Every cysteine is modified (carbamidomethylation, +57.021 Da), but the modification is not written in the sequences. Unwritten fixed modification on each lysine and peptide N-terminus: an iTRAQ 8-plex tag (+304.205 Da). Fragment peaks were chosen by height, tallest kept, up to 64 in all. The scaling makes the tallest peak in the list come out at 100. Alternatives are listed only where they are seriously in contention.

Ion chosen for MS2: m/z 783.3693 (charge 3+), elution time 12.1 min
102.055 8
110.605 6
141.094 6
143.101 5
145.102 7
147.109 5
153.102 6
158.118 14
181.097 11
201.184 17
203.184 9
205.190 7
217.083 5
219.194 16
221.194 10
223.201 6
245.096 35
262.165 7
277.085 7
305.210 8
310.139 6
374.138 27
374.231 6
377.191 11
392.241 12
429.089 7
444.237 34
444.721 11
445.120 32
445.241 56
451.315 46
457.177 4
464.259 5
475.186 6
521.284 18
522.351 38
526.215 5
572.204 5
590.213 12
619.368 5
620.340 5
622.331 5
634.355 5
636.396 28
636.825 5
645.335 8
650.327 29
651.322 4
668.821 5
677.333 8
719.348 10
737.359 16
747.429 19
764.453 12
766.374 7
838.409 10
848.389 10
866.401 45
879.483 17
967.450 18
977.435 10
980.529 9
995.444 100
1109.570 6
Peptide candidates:
#1 SEESEEPM(+15.99)ETDQNAK (very high)
PTMs: oxidation on M8
Molecular formula: C81[13C]14H154N24[15N]2O40S
Share of listed intensity explained: 64%
Bonds covered: 13 of 14
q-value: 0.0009
Protein match: Heat shock 70 kDa protein 4 (Hspa4, O88600)
Protein positions: 503-517
Residues whose order the peaks leave open: P7-M8
Marked peaks: 102.055 immonium E | 217.083 internal-ES | 245.096 internal-PM(+15.99) | 277.085 internal-M(+15.99)E | 305.210 whole tag | 374.138 internal-EPM(+15.99) | 392.241 b1 | 451.315 y1 | 475.186 internal-PM(+15.99)ET | 521.284 b2 | 522.351 y2 | 590.213 internal-PM(+15.99)ETD | 619.368 y3-NH3 | 622.331 a3 | 636.396 y3 | 645.335 y9-CH4SO(2+) | 650.327 b3 | 651.322 b3 iso1 | 668.821 y9-NH3(2+) | 677.333 y9(2+) | 719.348 b4-H2O | 737.359 b4 | 747.429 y4-NH3 | 764.453 y4 | 838.409 a5 | 848.389 b5-H2O | 866.401 b5 | 879.483 y5 | 967.450 a6 | 977.435 b6-H2O | 980.529 y6 | 995.444 b6 | 1109.570 y7

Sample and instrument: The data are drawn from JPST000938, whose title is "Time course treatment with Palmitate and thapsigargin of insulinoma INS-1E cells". Sample source (organism): Rattus rattus. Recorded for this sample: material: INS-1E insulinoma cells; strain: INS-1E. Digested with trypsin. For these measurements the instrument was LTQ Orbitrap Velos and fragmentation was done by HCD.